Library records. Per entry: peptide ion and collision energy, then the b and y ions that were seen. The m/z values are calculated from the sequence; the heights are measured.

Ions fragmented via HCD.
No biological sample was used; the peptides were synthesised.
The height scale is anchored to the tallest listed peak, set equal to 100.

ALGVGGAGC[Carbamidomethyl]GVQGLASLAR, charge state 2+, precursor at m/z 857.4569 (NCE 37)
<peaks>
175.12 [32] <y(1)>
185.13 [64] <b(2)>
242.15 [100] <b(3)>
246.16 [17] <y(2)>
341.22 [3] <b(4)>
359.24 [11] <y(3)>
398.24 [2] <b(5)>
446.27 [30] <y(4)>
455.26 [4] <b(6)>
517.31 [40] <y(5)>
526.30 [3] <b(7)>
566.30 [2] <y(11)(2+)>
583.32 [1] <b(8)>
630.39 [14] <y(6)>
687.41 [71] <y(7)>
743.35 [2] <b(9)>
800.37 [2] <b(10)>
815.47 [76] <y(8)>
914.54 [17] <y(9)>
971.56 [68] <y(10)>
1131.59 [27] <y(11)>
1188.62 [79] <y(12)>
1259.65 [23] <y(13)>
1316.67 [32] <y(14)>
1355.67 [4] <b(16)>
1373.70 [100] <y(15)>
1472.76 [3] <y(16)>
1529.79 [12] <y(17)>
</peaks>

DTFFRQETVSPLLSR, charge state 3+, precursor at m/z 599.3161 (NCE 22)
<peaks>
175.12 [1] <y(1)>
217.08 [16] <b(2)>
244.66 [1] <y(4)(2+)>
262.15 [3] <y(2)>
293.19 [43] <y(5)(2+)>
336.71 [43] <y(6)(2+)>
364.15 [4] <b(3)>
375.24 [7] <y(3)>
386.24 [3] <y(7)(2+)>
398.19 [1] <b(6)(2+)>
436.76 [1] <y(8)(2+)>
462.71 [6] <b(7)(2+)>
488.32 [8] <y(4)>
511.22 [1] <b(4)>
513.24 [28] <b(8)(2+)>
562.77 [16] <b(9)(2+)>
585.37 [100] <y(5)>
606.29 [32] <b(10)(2+)>
643.36 [10] <y(11)(2+)>
654.81 [1] <b(11)(2+)>
667.32 [2] <b(5)>
672.40 [88] <y(6)>
716.90 [33] <y(12)(2+)>
771.47 [22] <y(7)>
790.43 [59] <y(13)(2+)>
795.38 [3] <b(6)>
872.52 [9] <y(8)>
924.42 [11] <b(7)>
1001.56 [2] <y(9)>
1025.47 [23] <b(8)>
1124.54 [20] <b(9)>
1211.57 [11] <b(10)>
</peaks>

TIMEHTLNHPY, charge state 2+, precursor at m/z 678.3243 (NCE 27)
<peaks>
215.14 [30] <b(2)>
279.13 [100] <y(2)>
416.19 [10] <y(3)>
441.22 [12] <y(7)(2+)>
530.24 [13] <y(4)>
539.26 [10] <b(9)(2+)>
571.26 [45] <y(9)(2+)>
612.28 [13] <b(5)>
627.80 [15] <y(10)(2+)>
643.32 [10] <y(5)>
744.37 [16] <y(6)>
881.43 [20] <y(7)>
940.46 [10] <b(8)>
1077.51 [48] <b(9)>
1141.51 [31] <y(9)>
</peaks>

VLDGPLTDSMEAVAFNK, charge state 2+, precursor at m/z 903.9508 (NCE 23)
<peaks>
147.11 [7] <y(1)>
213.16 [23] <b(2)>
261.16 [28] <y(2)>
328.19 [18] <b(3)>
385.21 [17] <b(4)>
408.22 [40] <y(3)>
479.26 [85] <y(4)>
578.33 [16] <y(5)>
595.34 [24] <b(6)>
649.37 [8] <y(6)>
696.39 [20] <b(7)>
711.85 [62] <y(13)(2+)>
740.36 [64] <y(14)(2+)>
778.41 [20] <y(7)>
797.87 [100] <y(15)(2+)>
811.42 [9] <b(8)>
854.42 [37] <y(16)(2+)>
909.45 [8] <y(8)>
996.48 [28] <y(9)>
1111.51 [61] <y(10)>
1158.53 [7] <b(11)>
1212.56 [60] <y(11)>
1229.57 [15] <b(12)>
1325.64 [6] <y(12)>
1328.64 [42] <b(13)>
1399.68 [14] <b(14)>
1422.69 [35] <y(13)>
1479.71 [21] <y(14)>
1546.75 [8] <b(15)>
1594.74 [34] <y(15)>
</peaks>

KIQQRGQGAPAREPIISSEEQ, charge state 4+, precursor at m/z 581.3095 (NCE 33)
<peaks>
147.08 [100] <y(1)>
242.19 [3] <b(2)>
276.12 [6] <y(2)>
431.25 [3] <b(12)(3+)>
484.28 [18] <b(9)(2+)>
544.31 [30] <b(15)(3+)>
582.00 [32] <b(16)(3+)>
611.01 [40] <b(17)(3+)>
640.03 [19] <b(18)(3+)>
683.04 [14] <b(19)(3+)>
710.89 [7] <b(13)(2+)>
726.05 [8] <b(20)(3+)>
759.42 [4] <b(14)(2+)>
806.40 [5] <y(15)(2+)>
815.96 [48] <b(15)(2+)>
872.50 [30] <b(16)(2+)>
916.02 [12] <b(17)(2+)>
959.53 [16] <b(18)(2+)>
1024.06 [28] <b(19)(2+)>
</peaks>

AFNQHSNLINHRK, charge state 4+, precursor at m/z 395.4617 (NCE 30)
<peaks>
147.11 [8] <y(1)>
147.43 [2] <y(3)(3+)>
219.11 [12] <b(2)>
220.64 [3] <y(3)(2+)>
277.66 [8] <y(4)(2+)>
303.21 [9] <y(2)>
373.54 [8] <y(9)(3+)>
390.75 [2] <y(6)(2+)>
454.24 [9] <y(11)(3+)>
491.28 [22] <y(8)(2+)>
503.27 [11] <y(12)(3+)>
554.32 [100] <y(4)>
559.81 [38] <y(9)(2+)>
623.84 [4] <y(10)(2+)>
667.40 [22] <y(5)>
680.86 [2] <y(11)(2+)>
780.48 [3] <y(6)>
894.53 [3] <y(7)>
981.56 [9] <y(8)>
</peaks>

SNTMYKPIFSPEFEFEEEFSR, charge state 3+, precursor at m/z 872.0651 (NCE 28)
<peaks>
175.12 [22] <y(1)>
202.08 [46] <b(2)>
262.15 [23] <y(2)>
303.13 [46] <b(3)>
409.22 [32] <y(3)>
434.17 [16] <b(4)>
472.21 [9] <y(7)(2+)>
538.26 [31] <y(4)>
585.29 [2] <b(10)(2+)>
597.23 [19] <b(5)>
610.27 [5] <y(9)(2+)>
667.30 [56] <y(5)>
698.33 [6] <b(12)(2+)>
723.31 [70] <y(11)(2+)>
725.33 [6] <b(6)>
766.83 [12] <y(12)(2+)>
796.35 [68] <y(6)>
822.38 [4] <b(7)>
836.39 [2] <b(14)(2+)>
935.47 [15] <b(8)>
943.42 [100] <y(7)>
945.43 [23] <y(15)(2+)>
1009.48 [4] <y(16)(2+)>
1072.46 [46] <y(8)>
1082.53 [23] <b(9)>
1091.01 [3] <y(17)(2+)>
1169.57 [34] <b(10)>
1219.53 [42] <y(9)>
1220.54 [42] <b(20)(2+)>
1348.57 [11] <y(10)>
1395.66 [9] <b(12)>
1445.62 [21] <y(11)>
1532.65 [5] <y(12)>
1679.72 [2] <y(13)>
1889.86 [2] <y(15)>
</peaks>

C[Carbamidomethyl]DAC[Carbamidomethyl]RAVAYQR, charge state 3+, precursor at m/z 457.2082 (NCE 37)
<peaks>
175.12 [81] <y(1)>
276.06 [16] <b(2)>
303.18 [19] <y(2)>
332.12 [4] <b(5)(2+)>
347.10 [8] <b(3)>
432.25 [12] <y(7)(2+)>
466.24 [37] <y(3)>
512.26 [28] <y(8)(2+)>
537.28 [81] <y(4)>
547.78 [100] <y(9)(2+)>
605.29 [65] <y(10)(2+)>
636.35 [23] <y(5)>
663.23 [4] <b(5)>
707.38 [40] <y(6)>
734.27 [3] <b(6)>
</peaks>

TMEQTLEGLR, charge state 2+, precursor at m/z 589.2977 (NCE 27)
<peaks>
175.12 [8] <y(1)>
233.10 [39] <b(2)>
288.20 [2] <y(2)>
294.18 [1] <y(5)(2+)>
344.70 [1] <y(6)(2+)>
345.22 [24] <y(3)>
362.14 [13] <b(3)>
408.73 [2] <y(7)(2+)>
473.25 [4] <y(8)(2+)>
474.27 [26] <y(4)>
490.20 [4] <b(4)>
538.77 [5] <y(9)(2+)>
587.35 [23] <y(5)>
591.24 [3] <b(5)>
688.40 [47] <y(6)>
816.46 [45] <y(7)>
945.50 [100] <y(8)>
1076.54 [4] <y(9)>
</peaks>

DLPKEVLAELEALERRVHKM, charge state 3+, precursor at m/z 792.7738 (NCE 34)
<peaks>
150.06 [15] <y(1)>
229.12 [19] <b(2)>
413.75 [7] <y(6)(2+)>
454.27 [8] <b(4)>
514.28 [4] <y(4)>
570.33 [8] <y(9)(2+)>
691.39 [5] <y(11)(2+)>
711.40 [7] <b(13)(2+)>
755.91 [4] <y(12)(2+)>
791.43 [27] <y(13)(2+)>
847.97 [32] <y(14)(2+)>
897.51 [40] <y(15)(2+)>
962.03 [100] <y(16)(2+)>
1026.08 [24] <y(17)(2+)>
1074.60 [43] <y(18)(2+)>
</peaks>